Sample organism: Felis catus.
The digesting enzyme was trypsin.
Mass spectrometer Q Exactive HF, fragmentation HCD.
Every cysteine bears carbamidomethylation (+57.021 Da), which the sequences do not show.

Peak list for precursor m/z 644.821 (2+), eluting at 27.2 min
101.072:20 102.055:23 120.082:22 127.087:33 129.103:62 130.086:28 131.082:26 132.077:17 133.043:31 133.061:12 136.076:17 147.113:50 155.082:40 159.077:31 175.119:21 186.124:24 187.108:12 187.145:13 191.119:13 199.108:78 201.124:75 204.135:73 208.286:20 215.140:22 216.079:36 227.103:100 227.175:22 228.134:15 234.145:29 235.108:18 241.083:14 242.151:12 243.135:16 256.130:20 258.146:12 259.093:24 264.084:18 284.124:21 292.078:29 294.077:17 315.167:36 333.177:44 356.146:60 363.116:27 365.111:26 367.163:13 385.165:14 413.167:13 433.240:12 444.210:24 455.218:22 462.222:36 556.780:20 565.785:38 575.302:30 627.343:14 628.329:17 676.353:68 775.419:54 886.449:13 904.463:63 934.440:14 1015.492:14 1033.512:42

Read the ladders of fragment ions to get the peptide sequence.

The neutral mass calculated from the precursor m/z 644.821 and charge 2+ is 1287.627 Da.

y ladder from the C-terminus, baseline water + proton = 19.018:
y1 147.113: +128.095 = K
y2 204.135: +57.022 = G
y3 333.177: +129.042 = E
y4 462.222: +129.045 = E
y5 575.302: +113.080 = L/I
y6 676.353: +101.051 = T
y7 775.419: +99.066 = V
y8 904.463: +129.044 = E
y9 1033.512: +129.049 = E
The gap from the last y ion to the whole peptide (MH+) is 255.12, which corresponds to a gap, not read here

The b ladder begins at 1.007 (a proton) and is read from the N-terminus:
b2 159.077: +158.070 = a mass that would fit A + S, or G + T
b3 256.130: +97.053 = P

Partial sequence: {158.070}PEEVTLEEGK. Any L could be I.

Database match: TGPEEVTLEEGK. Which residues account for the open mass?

TG weighs 158.069, for the gap of 158.070.
Its calculated mass is 1287.619 Da, and the precursor gives 1287.627.

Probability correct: 99%
Fragment assignments: y1 147.113, y2 204.135, y3 333.177, y4 462.222, y5 575.302, y6 676.353, y7 775.419, y8 904.463, y9 1033.512, y10(2+) 565.785, b2 159.077, b3 256.130, y1-18 129.103, y1-17 130.086, y2-18 186.124, y2-17 187.108, y3-18 315.167, y4-18 444.210, y8-18 886.449, y9-18 1015.492, y10-18(2+) 556.780, b4-18 367.163, a2 131.082, a3 228.134, GP-28 internal 127.087, GP internal 155.082, TL-28 internal 187.145, PE-28 internal 199.108, VT internal 201.124, TL internal 215.140, PE internal 227.103, EE-18 internal 241.083, LE internal 243.135, EE internal 259.093, GPE internal 284.124, PEE internal 356.146, GPEE internal 413.167, PEEV internal 455.218, imm. E 102.055